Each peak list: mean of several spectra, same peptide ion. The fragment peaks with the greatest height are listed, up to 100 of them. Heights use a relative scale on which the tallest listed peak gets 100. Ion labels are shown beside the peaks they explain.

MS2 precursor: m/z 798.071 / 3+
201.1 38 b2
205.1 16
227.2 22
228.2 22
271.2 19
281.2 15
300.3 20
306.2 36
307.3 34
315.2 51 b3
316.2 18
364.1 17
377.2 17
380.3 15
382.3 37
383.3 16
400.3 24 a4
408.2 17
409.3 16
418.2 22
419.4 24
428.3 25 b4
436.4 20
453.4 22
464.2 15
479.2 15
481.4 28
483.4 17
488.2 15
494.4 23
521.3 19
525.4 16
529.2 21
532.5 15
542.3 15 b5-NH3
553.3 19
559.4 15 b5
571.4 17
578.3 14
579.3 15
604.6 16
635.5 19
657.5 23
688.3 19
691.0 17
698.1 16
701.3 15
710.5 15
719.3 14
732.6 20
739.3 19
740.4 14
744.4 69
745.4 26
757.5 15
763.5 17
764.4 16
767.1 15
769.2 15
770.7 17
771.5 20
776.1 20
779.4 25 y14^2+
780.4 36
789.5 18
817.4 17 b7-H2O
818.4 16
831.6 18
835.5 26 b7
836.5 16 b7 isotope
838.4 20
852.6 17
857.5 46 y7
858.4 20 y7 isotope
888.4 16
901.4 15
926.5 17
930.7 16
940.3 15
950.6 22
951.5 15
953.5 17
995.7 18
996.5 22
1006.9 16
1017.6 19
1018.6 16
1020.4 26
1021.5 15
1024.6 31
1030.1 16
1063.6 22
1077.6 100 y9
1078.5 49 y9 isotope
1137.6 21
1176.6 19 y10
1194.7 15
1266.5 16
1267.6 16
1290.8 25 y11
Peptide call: SINLMEM[Oxidation]PGLNVGYL[Label:13C(6)]SYNVQK
Assignment confidence: highly likely
PTMs: oxidation on M7 and a heavy SILAC label on L15 | Molecular formula: C99[13C]6H168N26O33S2 | Theoretical neutral mass: 2391.1910 Da | Bond coverage: 9 of 20 | Protein's organism: Escherichia coli

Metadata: Sample species: Escherichia coli. Peptide fragmentation: HCD. Expect fragment mass errors of up to 0.5 m/z.